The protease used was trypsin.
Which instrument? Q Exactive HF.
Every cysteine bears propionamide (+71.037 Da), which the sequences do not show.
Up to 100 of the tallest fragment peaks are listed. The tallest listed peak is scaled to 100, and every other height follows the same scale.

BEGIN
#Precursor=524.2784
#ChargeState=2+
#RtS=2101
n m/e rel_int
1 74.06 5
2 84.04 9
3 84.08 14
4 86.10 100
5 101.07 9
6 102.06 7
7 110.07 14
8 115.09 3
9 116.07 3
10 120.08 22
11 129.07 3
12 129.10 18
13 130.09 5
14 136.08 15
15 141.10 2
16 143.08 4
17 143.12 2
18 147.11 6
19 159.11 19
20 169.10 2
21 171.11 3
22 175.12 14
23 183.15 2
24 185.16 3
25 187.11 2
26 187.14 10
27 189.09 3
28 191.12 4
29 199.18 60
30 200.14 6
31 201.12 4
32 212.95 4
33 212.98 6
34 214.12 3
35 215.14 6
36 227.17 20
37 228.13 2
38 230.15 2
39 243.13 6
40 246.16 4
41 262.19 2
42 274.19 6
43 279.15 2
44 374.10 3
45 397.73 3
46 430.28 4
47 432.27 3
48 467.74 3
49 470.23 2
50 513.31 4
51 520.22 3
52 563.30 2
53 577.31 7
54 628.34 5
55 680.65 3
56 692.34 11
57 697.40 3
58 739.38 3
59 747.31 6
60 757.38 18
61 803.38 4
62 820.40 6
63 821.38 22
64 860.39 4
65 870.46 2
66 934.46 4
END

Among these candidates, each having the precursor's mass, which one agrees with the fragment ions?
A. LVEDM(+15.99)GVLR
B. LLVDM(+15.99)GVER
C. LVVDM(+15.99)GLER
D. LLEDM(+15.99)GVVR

Selected: D, LLEDM(+15.99)GVVR. Matched b and y fragment ions: 3 for A, 5 for B, 3 for C and 9 for D.

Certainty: 0.99
Fragment assignments:
ion	m/z
immonium E-H2O	84.04
immonium L/I	86.10
immonium E	102.06
y1	175.12
a2	199.18
LE-CO internal	215.14
b2	227.17
LE internal	243.13
y2	274.19
y4	430.28
y8^2+	467.74
y5-CH4SO	513.31
y5	577.31
y6-CH4SO	628.34
y6	692.34
y7-CH4SO	757.38
y7	821.38
y8	934.46